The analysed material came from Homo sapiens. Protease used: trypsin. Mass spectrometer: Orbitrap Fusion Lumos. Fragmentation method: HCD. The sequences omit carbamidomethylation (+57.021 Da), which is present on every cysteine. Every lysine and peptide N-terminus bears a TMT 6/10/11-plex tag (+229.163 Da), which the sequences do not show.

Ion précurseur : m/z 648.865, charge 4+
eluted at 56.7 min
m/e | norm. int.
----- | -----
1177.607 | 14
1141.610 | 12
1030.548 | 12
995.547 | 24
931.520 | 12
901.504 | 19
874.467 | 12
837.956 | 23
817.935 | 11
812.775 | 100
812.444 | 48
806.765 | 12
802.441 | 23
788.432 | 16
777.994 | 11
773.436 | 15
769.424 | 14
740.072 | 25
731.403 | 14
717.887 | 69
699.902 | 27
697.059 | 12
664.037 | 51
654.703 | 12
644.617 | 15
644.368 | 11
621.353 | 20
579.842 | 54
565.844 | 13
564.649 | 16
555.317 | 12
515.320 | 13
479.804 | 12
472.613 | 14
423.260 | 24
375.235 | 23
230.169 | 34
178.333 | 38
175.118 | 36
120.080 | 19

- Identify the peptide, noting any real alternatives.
  EKEIAETRFEVAQVESLR (almost certain, 99%)

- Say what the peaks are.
  120.080: immonium F, 175.118: y1, 230.169: cleaved tag, 375.235: y3, 423.260: b3++, 472.613: b8+++, 479.804: b4++, 515.320: b5++, 564.649: b10+++, 579.842: b6++, 621.353: b12+++, 644.368: precursor-H2O++++, 644.617: precursor-H2O++++ 13C, 664.037: b13+++, 697.059: b14+++, 699.902: b8-NH3++, 717.887: y12++, 731.403: y6, 740.072: b15+++, 773.436: b9-NH3++, 802.441: y7, 817.935: y14++, 837.956: b10-NH3++, 874.467: y15++, 901.504: y8, 931.520: b12++, 995.547: b13++, 1030.548: y9, 1177.607: y10

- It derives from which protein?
  Nucleoprotein TPR (TPR, P12270), residues 1206 to 1223.